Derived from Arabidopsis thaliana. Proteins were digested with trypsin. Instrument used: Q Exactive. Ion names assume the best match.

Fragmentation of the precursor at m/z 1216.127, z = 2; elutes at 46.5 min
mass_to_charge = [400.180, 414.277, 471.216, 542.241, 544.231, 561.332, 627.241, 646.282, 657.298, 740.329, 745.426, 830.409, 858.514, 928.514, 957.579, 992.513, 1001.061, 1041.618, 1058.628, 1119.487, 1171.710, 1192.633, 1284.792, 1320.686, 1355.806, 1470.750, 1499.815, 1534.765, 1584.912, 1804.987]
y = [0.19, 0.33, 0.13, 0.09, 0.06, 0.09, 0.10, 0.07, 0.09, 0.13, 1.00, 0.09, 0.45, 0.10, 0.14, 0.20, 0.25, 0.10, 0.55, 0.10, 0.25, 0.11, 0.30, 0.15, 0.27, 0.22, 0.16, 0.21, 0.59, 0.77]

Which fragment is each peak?
745.426 y7; 1804.987 y17; 1584.912 y15; 1058.628 y10; 858.514 y8; 414.277 y4; 1284.792 y12; 1171.710 y11; 1001.061 y19^2; 957.579 y9; 1041.618 y10-NH3; 561.332 y5; 646.282 int(PVGYND)

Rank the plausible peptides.
EDGEPVGYNDALITVLPSFPGIK
ID confidence: 99%

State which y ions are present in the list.
y4, y5, y7, y8, y9, y10, y11, y12, y15, y17 and y19.